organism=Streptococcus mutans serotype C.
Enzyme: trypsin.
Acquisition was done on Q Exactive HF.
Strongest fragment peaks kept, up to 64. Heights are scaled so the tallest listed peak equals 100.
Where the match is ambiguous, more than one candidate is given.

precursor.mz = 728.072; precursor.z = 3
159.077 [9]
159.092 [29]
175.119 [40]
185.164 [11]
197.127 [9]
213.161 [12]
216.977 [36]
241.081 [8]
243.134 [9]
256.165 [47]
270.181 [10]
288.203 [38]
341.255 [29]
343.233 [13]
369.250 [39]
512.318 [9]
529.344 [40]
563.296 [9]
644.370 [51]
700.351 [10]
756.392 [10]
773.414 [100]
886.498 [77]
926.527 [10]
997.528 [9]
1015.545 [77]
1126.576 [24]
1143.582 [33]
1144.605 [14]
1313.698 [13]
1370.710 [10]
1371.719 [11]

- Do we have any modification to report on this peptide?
  Nope.

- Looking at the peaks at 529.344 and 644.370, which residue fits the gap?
  They sit 115.026 apart, and that matches aspartate (D) (residue mass 115.027).

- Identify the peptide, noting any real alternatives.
  VGVIVSSGIGGLQELEDQIIR
Posterior probability: 99%

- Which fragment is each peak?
    175.12 y1
  288.20 y2
  529.34 y4
  644.37 y5
  773.41 y6
  886.50 y7
  1015.55 y8
  1313.70 y11
  1370.71 y12
  256.17 b3
  369.25 b4
  926.53 b11
  512.32 y4-NH3
  756.39 y6-NH3
  997.53 y8-H2O
  1126.58 y9-NH3
  563.30 y9-H2O^2
  341.26 a4
  185.16 int(VI-CO)
  213.16 int(VI)
  243.13 int(EL)
  270.18 int(GVI)
  1371.72 y12 iso1

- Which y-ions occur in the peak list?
  y1, y2, y4, y5, y6, y7, y8, y11 and y12.